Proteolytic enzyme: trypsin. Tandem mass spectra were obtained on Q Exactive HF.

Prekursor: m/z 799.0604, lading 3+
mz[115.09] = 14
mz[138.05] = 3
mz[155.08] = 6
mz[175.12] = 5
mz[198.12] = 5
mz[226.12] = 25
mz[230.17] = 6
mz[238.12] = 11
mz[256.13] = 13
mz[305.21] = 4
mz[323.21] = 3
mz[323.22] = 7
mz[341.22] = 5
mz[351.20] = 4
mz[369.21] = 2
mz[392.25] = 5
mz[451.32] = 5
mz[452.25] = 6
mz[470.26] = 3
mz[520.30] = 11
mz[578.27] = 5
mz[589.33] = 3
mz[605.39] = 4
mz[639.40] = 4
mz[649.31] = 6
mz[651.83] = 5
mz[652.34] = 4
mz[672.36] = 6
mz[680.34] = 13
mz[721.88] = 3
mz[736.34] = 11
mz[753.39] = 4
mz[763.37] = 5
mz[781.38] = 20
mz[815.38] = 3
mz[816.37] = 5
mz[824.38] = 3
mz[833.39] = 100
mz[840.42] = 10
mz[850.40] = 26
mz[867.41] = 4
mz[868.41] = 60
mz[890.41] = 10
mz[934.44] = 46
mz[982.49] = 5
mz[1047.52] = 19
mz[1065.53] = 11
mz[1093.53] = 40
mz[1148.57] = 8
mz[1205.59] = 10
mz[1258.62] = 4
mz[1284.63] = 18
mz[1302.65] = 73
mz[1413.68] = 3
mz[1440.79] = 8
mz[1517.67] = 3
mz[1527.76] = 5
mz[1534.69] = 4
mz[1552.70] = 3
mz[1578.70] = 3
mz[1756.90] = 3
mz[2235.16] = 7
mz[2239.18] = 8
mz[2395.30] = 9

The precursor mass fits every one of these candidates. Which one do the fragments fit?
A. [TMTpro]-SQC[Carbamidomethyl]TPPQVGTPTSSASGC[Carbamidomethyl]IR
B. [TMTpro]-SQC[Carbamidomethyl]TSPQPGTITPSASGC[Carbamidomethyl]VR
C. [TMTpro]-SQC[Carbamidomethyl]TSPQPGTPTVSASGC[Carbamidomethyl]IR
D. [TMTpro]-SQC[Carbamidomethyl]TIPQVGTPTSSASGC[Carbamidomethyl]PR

B

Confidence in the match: high
Annotated peaks: {"155.08": "internal-PG", "175.12": "y1", "198.12": "internal-PQ-CO", "226.12": "internal-PQ", "238.12": "internal-PGT-H2O", "256.13": "internal-PGT", "305.21": "cleaved tag", "369.21": "internal-PGTI", "392.25": "b1", "470.26": "internal-PGTIT", "520.30": "b2", "578.27": "y5", "649.31": "y6", "651.83": "y13++", "652.34": "a3", "680.34": "b3", "736.34": "y7", "753.39": "a4", "763.37": "b4-H2O", "781.38": "b4", "815.38": "y8-H2O", "816.37": "y8-NH3", "833.39": "y8", "840.42": "a5", "850.40": "b5-H2O", "868.41": "b5", "934.44": "y9", "1047.52": "y10", "1065.53": "a7", "1093.53": "b7", "1148.57": "y11", "1205.59": "y12", "1284.63": "y13-H2O", "1302.65": "y13", "1413.68": "y14-NH3", "1527.76": "y15"}